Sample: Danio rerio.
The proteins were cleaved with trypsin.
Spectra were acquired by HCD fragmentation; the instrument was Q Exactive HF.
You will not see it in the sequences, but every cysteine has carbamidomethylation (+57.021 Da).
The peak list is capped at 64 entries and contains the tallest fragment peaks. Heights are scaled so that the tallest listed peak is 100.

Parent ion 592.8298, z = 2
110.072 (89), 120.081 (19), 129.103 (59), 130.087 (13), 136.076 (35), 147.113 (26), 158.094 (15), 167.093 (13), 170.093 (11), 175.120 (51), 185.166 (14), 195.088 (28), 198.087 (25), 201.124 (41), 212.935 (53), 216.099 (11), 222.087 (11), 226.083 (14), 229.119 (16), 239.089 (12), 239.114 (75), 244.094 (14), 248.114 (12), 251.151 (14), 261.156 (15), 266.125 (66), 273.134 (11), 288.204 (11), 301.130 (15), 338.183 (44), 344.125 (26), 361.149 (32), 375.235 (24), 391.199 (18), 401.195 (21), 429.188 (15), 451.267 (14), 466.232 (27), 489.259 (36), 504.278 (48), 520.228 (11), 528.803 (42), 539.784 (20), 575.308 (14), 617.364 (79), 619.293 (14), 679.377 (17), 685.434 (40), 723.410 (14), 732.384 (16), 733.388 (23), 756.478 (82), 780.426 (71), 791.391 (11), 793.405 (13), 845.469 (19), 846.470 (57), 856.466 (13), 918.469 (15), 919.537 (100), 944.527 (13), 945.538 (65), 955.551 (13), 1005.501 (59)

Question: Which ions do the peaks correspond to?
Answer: [(110.072, "immonium H"), (136.076, "immonium Y"), (158.094, "y1-17"), (175.120, "y1"), (248.114, "b3-18"), (266.125, "b3"), (288.204, "y2"), (401.195, "a4"), (429.188, "b4"), (528.803, "y9^2"), (685.434, "y6"), (756.478, "y7"), (919.537, "y8")]

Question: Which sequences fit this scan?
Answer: AGHYAANVIIR 99%

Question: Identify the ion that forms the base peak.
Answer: m/z 919.537: y8, the last 8 residues (YAANVIIR), charge 1+.

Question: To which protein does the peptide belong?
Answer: Adenosine kinase (adka, Q6P3J9), residues 336 to 346.